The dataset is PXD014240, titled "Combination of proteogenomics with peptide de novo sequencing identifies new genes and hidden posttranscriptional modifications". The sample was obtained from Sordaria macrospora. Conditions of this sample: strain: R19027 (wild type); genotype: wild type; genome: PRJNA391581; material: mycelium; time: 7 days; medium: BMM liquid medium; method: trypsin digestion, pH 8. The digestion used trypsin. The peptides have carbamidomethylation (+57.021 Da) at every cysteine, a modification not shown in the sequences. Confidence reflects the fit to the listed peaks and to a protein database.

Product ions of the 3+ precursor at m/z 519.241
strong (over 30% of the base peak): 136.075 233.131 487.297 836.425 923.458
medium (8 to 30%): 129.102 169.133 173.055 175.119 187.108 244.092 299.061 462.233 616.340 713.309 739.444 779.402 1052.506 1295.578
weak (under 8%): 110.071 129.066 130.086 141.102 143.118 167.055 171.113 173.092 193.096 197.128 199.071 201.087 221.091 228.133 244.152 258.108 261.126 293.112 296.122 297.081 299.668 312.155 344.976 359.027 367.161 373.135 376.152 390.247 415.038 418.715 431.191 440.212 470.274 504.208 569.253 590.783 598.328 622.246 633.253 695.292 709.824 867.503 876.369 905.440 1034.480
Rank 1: M[Oxidation]LDGAESGYEPSKR
Probability: 99%
Chemical formula: C64H102N18O25S
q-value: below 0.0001
Protein: DNA ligase (SMACR_05315, A0A8S8ZWK2)
Organism: Sordaria macrospora
Neutral mass: 1554.701 Da
Order taken from the database: M1-L2, G4-A5, S12-K13
Interpreted peaks: 487.297 is y4+ | 136.075 is immonium Y | 233.131 is a2+ | 923.458 is y8+ | 836.425 is y7+ | 616.340 is y5+ | 175.119 is y1+ | 1052.506 is y9+ | 713.309 is b8-CH4SO+ | 1295.578 is y12+ | 779.402 is y6+ | 173.055 is int DG | 244.092 is int DGA | 462.233 is y8++ | 261.126 is b2+ | 244.152 is y4++ | 598.328 is y5-H2O+ | 390.247 is y3+ | 197.128 is b2-CH4SO+ | 1034.480 is y9-H2O+ | 201.087 is int AE | 299.668 is y5-H2O++ | 590.783 is y11++ | 193.096 is int GY-CO | 470.274 is y4-NH3+ | 876.369 is b9-CH4SO+ | 440.212 is b5-CH4SO+ | 376.152 is b3+ | 129.066 is int GA | 905.440 is y8-H2O+ | 293.112 is int YE | 569.253 is b6-CH4SO+ | 373.135 is int DGAE | 221.091 is int GY | 418.715 is y7++ | 173.092 is int AE-CO | 633.253 is b6+ | 504.208 is b5+ | 312.155 is b3-CH4SO+ | 258.108 is int GAE